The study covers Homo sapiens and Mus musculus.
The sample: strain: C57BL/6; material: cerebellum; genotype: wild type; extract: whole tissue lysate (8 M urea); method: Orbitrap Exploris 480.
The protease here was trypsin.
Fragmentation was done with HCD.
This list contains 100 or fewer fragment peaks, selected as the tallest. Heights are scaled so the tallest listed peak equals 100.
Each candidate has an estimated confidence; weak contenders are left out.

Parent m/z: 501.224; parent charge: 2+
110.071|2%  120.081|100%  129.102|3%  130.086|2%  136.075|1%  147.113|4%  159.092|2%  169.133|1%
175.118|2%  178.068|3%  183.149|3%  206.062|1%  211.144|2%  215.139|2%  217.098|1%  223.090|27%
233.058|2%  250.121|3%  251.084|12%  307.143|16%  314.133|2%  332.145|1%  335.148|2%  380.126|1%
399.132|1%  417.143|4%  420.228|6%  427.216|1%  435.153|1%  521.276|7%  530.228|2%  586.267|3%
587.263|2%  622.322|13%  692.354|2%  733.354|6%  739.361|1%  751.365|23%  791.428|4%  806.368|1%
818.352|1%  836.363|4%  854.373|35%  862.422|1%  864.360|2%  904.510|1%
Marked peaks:
  120.081 Imm-F
  854.373 y8
  223.090 a2
  751.365 y7
  307.143 y3
  622.322 y6
  251.084 b2
  521.276 y5
  733.354 y7-H2O
  420.228 y4
  147.113 y1
  836.363 y8-H2O
  129.102 y1-H2O
  250.121 y2
  130.086 y1-NH3
  314.133 internal ETT-H2O
  233.058 internal CE
  215.139 internal TI
  332.145 internal ETT
  435.153 internal CETT
  380.126 b3
Likeliest peptide: FCETTIGCK
Assignment confidence: 0.99
Alternatives: none close
PTMs: none
Calculated monoisotopic mass: 1000.4358 Da
Share of listed intensity explained: 85%
Cleavages seen: 8 of 8
Stretches of unproven order: none